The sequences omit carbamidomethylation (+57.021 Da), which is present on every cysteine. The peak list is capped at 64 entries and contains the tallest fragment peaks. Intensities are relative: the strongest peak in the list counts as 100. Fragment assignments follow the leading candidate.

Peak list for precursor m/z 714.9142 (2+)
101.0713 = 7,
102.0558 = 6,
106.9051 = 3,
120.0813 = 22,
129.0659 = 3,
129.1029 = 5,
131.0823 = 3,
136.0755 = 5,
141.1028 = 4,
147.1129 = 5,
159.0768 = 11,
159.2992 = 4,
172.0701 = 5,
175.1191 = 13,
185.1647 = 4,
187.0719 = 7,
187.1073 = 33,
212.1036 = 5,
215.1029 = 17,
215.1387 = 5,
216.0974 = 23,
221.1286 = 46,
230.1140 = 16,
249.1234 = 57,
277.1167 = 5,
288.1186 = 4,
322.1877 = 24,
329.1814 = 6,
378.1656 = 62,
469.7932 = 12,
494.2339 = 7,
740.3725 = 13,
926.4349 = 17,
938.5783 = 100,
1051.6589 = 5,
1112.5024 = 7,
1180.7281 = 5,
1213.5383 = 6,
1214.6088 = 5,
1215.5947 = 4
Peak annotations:
immonium Q: 101.0713
immonium E: 102.0558
immonium F: 120.0813
y1: 175.1191
a2: 221.1286
b2: 249.1234
FE internal: 277.1167
b3: 378.1656
y9^2: 469.7932
y9: 938.5783
y10: 1051.6589
Best match: TFEIPAQGVVLVR (confidence 0.90)
Formula: C66H109N17O18
Calculated mass: 1427.8136 Da
Precursor mass error: +0.1 ppm
Share of listed intensity explained: 57%
Backbone bonds with an ion: 4 of 12
Neutral mass: 1427.814 Da
Further peaks fit a co-eluting peptide: DVTGEGEFVGDFR, 2+, precursor 714.33. Ions: b2 215.1029, y2 322.1877, y4 494.2339, y6 740.3725, y8 926.4349, y10 1112.5024

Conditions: Recorded for this sample: organism: Thalassiosira pseudonana; strain: CCMP1335; material: whole cells; treatment: zinc added (no cobalt); time: log phase; medium: EDTA-buffered trace metal seawater medium. Proteins were digested with trypsin. Acquisition was done on Q Exactive.